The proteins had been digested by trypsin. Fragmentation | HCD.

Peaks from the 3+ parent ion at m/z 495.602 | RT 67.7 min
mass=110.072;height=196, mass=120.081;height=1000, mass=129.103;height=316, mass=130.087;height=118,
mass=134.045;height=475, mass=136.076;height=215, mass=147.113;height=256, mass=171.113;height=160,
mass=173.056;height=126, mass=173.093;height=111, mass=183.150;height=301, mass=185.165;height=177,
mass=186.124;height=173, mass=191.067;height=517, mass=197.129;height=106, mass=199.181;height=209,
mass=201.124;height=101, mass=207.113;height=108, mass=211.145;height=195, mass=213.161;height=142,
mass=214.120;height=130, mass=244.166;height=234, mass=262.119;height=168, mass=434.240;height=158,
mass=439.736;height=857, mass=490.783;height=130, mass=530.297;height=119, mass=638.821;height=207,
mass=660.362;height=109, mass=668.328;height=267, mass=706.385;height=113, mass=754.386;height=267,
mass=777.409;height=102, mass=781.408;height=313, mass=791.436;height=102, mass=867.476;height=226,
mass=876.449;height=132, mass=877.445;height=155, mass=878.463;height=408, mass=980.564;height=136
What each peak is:
ion	m/z
immonium H	110.07
immonium F	120.08
y1-H2O	129.10
y1-NH3	130.09
y1	147.11
y2	244.17
y8++	434.24
y9++	490.78
y5	530.30
y7	754.39
y8	867.48
y9	980.56
Best match: GSFNVILSHANTPK
Probability correct: 0.90
Mods: none | Formula: C66H105N19O20 | Calculated mass: 1483.7783 Da | Matched intensity: 34% | Bond coverage: 6 of 13 | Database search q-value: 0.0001 | Precursor neutral mass: 1483.784 Da | Residues the ladder does not order: G1-V5, S8-H9, A10-T12